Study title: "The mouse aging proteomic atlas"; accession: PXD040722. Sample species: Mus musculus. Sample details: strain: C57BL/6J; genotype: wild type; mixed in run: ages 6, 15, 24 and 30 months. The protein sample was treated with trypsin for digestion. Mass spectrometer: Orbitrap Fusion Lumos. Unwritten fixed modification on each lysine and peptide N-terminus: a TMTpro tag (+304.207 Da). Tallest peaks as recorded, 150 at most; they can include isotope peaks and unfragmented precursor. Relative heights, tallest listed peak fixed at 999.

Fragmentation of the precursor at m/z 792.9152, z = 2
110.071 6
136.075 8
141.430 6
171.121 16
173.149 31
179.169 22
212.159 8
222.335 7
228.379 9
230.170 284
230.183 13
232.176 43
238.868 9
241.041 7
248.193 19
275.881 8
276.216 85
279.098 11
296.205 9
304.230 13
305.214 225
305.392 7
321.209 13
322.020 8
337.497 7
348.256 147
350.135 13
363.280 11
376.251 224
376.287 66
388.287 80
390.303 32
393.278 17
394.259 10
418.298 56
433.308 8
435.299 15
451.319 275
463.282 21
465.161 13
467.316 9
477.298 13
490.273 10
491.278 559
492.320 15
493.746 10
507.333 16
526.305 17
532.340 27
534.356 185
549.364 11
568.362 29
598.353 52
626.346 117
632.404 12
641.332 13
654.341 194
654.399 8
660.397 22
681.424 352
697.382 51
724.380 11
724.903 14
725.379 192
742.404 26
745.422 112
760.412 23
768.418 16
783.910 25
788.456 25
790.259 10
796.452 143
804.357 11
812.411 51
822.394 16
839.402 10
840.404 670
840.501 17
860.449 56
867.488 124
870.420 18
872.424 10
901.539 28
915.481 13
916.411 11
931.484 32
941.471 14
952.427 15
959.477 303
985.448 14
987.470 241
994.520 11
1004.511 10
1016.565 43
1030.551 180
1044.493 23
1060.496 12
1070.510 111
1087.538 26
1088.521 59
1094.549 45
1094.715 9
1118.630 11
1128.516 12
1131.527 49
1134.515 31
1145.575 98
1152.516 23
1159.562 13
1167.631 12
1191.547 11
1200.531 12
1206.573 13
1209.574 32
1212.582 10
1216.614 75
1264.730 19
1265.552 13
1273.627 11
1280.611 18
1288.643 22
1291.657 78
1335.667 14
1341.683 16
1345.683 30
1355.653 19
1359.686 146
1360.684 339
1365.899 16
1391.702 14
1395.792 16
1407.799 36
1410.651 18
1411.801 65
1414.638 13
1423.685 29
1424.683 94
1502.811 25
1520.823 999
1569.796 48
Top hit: ADYADFM[+15.9949]K, 0.99
Modifications: oxidation on M7 | Formula: C59[13C]14H111N11[15N]4O21S | Calculated mass: 1583.8151 Da | Explained intensity: 55% | Bonds covered: 7 of 7 | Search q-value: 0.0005 | Protein match: Nebulin (Neb, A0A571BF58) | Protein positions: 1921-1928 | Taxon: Mus musculus
Assignments: y1 (451.319), y2 (598.353), y3 (745.422), y4 (860.449), y5 (931.484), y6 (1094.549), y7 (1209.574), b1 (376.251), b2 (491.278), b3 (654.341), b4 (725.379), b5 (840.404), b6 (987.470), b7 (1134.515), y1-H2O (433.308), y2-CH4SO (534.356), y3-CH4SO (681.424), y4-CH4SO (796.452), y5-CH4SO (867.488), y6-CH4SO (1030.551), y7-CH4SO (1145.575), b5-H2O (822.394), b7-CH4SO (1070.510), a1 (348.256), a2 (463.282), a3 (626.346), a4 (697.382), a5 (812.411), a6 (959.477), precursor-H2O 2+ (783.910), int DYA (350.135), int DYAD (465.161), immonium Y (136.075), whole tag (305.214)